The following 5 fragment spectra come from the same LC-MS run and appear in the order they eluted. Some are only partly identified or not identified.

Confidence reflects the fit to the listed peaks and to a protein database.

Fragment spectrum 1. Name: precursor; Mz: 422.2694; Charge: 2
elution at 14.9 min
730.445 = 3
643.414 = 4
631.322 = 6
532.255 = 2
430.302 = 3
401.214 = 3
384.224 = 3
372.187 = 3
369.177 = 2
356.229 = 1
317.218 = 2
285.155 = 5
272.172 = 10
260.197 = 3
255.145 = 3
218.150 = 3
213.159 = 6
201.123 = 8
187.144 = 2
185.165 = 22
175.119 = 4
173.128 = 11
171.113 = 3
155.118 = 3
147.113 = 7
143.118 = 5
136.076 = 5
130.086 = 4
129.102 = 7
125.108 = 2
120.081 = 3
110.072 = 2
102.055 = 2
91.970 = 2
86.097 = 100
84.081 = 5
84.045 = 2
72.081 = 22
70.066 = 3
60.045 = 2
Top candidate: LSGGVAVIK (75%) / other (25%)
Peak annotations: 60.045 -> imm(S), 72.081 -> imm(V), 84.081 -> imm(K-17), 86.097 -> imm(L/I), 129.102 -> y1-18, 130.086 -> y1-17, 143.118 -> int VA-28, 147.113 -> y1, 171.113 -> int VA, 173.128 -> a2, 185.165 -> int VI-28, 201.123 -> b2, 213.159 -> int VI, 260.197 -> y2, 285.155 -> int GGVA, 430.302 -> y4, 643.414 -> y7, 730.445 -> y8

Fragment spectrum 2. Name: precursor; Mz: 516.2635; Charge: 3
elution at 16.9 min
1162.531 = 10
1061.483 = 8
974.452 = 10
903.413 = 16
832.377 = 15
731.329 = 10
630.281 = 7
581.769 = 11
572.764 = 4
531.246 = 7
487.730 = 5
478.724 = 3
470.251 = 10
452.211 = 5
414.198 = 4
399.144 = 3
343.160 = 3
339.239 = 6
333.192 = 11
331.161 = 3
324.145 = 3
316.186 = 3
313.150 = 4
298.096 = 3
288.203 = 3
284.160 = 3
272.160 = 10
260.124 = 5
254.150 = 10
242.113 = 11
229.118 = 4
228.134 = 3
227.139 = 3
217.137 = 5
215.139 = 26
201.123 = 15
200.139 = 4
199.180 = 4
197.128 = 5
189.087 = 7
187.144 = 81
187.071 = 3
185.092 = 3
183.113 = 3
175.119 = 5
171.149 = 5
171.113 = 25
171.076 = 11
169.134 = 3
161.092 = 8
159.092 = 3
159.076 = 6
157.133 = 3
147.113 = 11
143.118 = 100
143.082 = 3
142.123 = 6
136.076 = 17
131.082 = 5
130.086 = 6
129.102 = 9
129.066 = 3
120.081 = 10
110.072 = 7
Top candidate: GITITSAATTC[Carbamidomethyl]HWK (99%)
Precursor error: +5.0 ppm
Bonds covered: 12 of 13
Peak annotations: 110.072 -> imm(H), 129.102 -> y1-18, 130.086 -> y1-17, 131.082 -> int SA-28, 143.082 -> int AA, 143.118 -> a2, 147.113 -> y1, 159.076 -> int SA, 159.092 -> imm(W), 161.092 -> int TS-28, 171.076 -> int TS-18, 171.113 -> b2, 187.144 -> int IT-28, 189.087 -> int TS, 197.128 -> int IT-18, 215.139 -> int IT, 242.113 -> int TSA-18, 254.150 -> b3-18, 260.124 -> int TSA, 272.160 -> b3, 298.096 -> int C[Carbamidomethyl]H, 316.186 -> int TIT, 324.145 -> int HW, 331.161 -> int TSAA, 333.192 -> y2, 399.144 -> int TC[Carbamidomethyl]H, 452.211 -> y7^2, 470.251 -> y3, 478.724 -> y8-18^2, 487.730 -> y8^2, 531.246 -> y9^2, 572.764 -> y10-18^2, 581.769 -> y10^2, 630.281 -> y4, 731.329 -> y5, 832.377 -> y6, 903.413 -> y7, 974.452 -> y8, 1061.483 -> y9, 1162.531 -> y10

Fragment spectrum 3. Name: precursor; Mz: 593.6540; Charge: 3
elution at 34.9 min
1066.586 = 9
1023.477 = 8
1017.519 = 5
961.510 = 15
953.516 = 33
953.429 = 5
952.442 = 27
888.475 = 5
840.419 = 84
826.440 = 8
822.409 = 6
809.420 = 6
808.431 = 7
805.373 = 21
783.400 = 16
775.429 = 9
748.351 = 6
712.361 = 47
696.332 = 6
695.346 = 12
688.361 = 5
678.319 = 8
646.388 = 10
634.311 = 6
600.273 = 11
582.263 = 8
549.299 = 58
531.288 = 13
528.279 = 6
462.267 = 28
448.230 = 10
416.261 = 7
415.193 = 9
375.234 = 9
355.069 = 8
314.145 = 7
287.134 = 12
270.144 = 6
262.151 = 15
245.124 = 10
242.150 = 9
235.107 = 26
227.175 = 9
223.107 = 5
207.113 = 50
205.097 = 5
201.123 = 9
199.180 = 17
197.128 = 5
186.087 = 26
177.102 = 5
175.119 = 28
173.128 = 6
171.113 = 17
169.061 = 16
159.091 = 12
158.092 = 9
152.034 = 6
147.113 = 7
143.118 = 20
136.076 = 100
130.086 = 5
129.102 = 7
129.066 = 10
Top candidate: GQTGQQLLLGAYSSLSR (99%)
Precursor error: +4.4 ppm
Bonds covered: 13 of 16
Peak annotations: 129.066 -> int GA, 136.076 -> imm(Y), 143.118 -> int LG-28, 158.092 -> a2, 169.061 -> b2-17, 171.113 -> int LG, 173.128 -> int SL-28, 175.119 -> y1, 186.087 -> b2, 199.180 -> int LL-28, 201.123 -> int SL, 207.113 -> int AY-28, 227.175 -> int LL, 235.107 -> int AY, 242.150 -> int QL, 245.124 -> y2-17, 262.151 -> y2, 287.134 -> b3, 314.145 -> int GQQ, 375.234 -> y3, 415.193 -> int QTGQ, 462.267 -> y4, 531.288 -> y5-18, 549.299 -> y5, 582.263 -> b6-18, 600.273 -> b6, 695.346 -> b7-18, 696.332 -> b7-17, 712.361 -> y6, 783.400 -> y7, 808.431 -> b8-18, 809.420 -> b8-17, 822.409 -> y8-18, 826.440 -> b8, 840.419 -> y8, 1066.586 -> y10

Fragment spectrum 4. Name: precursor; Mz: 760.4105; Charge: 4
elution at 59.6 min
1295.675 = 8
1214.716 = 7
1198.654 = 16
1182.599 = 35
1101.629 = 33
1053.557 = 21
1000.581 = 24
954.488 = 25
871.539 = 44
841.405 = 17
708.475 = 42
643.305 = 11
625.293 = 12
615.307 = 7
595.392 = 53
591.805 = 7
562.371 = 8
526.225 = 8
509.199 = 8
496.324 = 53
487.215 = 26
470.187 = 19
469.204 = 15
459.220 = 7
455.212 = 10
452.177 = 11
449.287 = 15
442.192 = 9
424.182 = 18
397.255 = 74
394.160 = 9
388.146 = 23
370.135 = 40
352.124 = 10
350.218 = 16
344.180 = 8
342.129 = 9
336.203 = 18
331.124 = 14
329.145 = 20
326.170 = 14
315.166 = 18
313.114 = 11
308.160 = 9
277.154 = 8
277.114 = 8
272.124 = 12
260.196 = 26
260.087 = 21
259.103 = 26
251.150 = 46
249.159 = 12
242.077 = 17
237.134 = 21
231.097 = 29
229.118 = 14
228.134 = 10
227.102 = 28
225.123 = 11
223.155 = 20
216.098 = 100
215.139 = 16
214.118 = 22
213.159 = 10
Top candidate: GVGDSQVPEIDRTELVELTEYLVVHLK (90%)
Precursor error: +5.2 ppm
Bonds covered: 12 of 26
Peak annotations: 214.118 -> b3, 242.077 -> int GDS-18, 260.087 -> int GDS, 260.196 -> y2, 272.124 -> int VGD, 308.160 -> int VPE-18, 313.114 -> int DSQ-18, 315.166 -> int SQV, 326.170 -> int VPE, 329.145 -> b4, 331.124 -> int DSQ, 336.203 -> int VVH, 344.180 -> int TEL, 350.218 -> int VHL, 388.146 -> int GDSQ, 394.160 -> int TEY, 397.255 -> y3, 449.287 -> int LVVH, 455.212 -> int PEID, 496.324 -> y4, 526.225 -> b6-18, 595.392 -> y5, 615.307 -> a7, 625.293 -> b7-18, 643.305 -> b7, 708.475 -> y6, 871.539 -> y7, 1000.581 -> y8, 1101.629 -> y9, 1198.654 -> y20^2, 1214.716 -> y10

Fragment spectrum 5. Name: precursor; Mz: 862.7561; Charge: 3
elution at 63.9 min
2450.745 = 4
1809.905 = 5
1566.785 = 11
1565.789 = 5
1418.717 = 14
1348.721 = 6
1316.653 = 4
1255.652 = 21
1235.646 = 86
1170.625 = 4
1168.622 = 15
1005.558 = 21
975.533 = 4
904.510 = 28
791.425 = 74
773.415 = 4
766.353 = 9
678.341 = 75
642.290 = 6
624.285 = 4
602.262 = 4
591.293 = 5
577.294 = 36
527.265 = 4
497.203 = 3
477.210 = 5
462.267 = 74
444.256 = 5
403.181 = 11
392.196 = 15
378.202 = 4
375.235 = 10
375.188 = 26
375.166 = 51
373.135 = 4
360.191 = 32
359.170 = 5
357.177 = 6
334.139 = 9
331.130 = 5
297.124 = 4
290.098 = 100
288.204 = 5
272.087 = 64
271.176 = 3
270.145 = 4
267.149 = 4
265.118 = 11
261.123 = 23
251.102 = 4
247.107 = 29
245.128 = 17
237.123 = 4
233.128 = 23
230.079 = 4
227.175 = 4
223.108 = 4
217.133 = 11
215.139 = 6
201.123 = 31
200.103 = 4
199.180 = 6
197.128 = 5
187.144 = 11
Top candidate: SSDIPYNPFFYSYTLLTDSSIR (99%)
Precursor error: +5.4 ppm
Bonds covered: 15 of 21
Peak annotations: 187.144 -> int TL-28, 197.128 -> int TL-18, 199.180 -> int LL-28, 201.123 -> int SI, 215.139 -> int TL, 217.133 -> int PF-28, 223.108 -> int YS-28, 227.175 -> int LL, 233.128 -> int PY-28, 237.123 -> int YT-28, 245.128 -> int PF, 247.107 -> int YT-18, 251.102 -> int YS, 261.123 -> int PY, 265.118 -> int YT, 271.176 -> y2-17, 272.087 -> b3-18, 288.204 -> y2, 290.098 -> b3, 359.170 -> int NPF, 360.191 -> int YTL-18, 375.166 -> int PYN, 375.188 -> a4, 375.235 -> y3, 378.202 -> int YTL, 392.196 -> int PFF, 403.181 -> b4, 444.256 -> y4-18, 462.267 -> y4, 577.294 -> y5, 642.290 -> int PFFYS, 678.341 -> y6, 766.353 -> int PYNPFF, 773.415 -> y7-18, 791.425 -> y7, 904.510 -> y8, 1005.558 -> y9, 1168.622 -> y10, 1255.652 -> y11, 1418.717 -> y12, 1565.789 -> y13, 1809.905 -> y15

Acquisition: Enzymatic digestion was performed using trypsin. Spectra were acquired by HCD fragmentation; the instrument was Q Exactive.